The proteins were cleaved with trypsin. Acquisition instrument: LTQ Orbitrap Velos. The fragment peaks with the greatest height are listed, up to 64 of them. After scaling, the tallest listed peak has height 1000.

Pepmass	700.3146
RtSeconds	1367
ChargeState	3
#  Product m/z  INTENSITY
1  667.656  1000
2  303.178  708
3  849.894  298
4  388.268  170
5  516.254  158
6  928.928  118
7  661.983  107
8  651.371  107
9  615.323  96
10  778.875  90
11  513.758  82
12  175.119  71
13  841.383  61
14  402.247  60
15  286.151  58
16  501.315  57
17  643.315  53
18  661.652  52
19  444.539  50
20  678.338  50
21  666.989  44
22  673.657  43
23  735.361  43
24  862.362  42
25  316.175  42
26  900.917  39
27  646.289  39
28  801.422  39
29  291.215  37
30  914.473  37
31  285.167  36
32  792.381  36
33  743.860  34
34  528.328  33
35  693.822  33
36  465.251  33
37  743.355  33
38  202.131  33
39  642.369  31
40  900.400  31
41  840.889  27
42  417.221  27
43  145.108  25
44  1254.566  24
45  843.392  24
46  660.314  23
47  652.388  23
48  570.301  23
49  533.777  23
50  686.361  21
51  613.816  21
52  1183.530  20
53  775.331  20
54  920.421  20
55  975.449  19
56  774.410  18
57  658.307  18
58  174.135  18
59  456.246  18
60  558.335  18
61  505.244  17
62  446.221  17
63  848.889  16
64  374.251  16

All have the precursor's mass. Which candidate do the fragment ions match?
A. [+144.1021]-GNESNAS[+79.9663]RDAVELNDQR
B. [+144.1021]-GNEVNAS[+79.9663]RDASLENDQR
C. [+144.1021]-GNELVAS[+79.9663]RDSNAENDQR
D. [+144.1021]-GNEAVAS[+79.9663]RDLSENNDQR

Result: D, [+144.1021]-GNEAVAS[+79.9663]RDLSENNDQR.

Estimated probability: 0.99
Assigned peaks:
y1	175.12
y2	303.18
y5	646.29
y6	775.33
y7	862.36
y8	975.45
b1	202.13
b2	316.18
b4	516.25
b5	615.32
b6	686.36
y2-18	285.17
y2-17	286.15
y11-98^2+	658.31
y12-98^2+	693.82
y13-98^2+	743.36
y14-98^2+	778.88
y15-98^2+	843.39
b8-98^2+	456.25
b9-98^2+	513.76
b10-98^2+	570.30
b11-98^2+	613.82
b12-98^2+	678.34
b13-98^2+	735.36
b14-98^2+	792.38
b15-98^2+	849.89
a1	174.14
a3	417.22
prec-98^3+	667.66
intact tag	145.11
y13-98^2+ M+1	743.86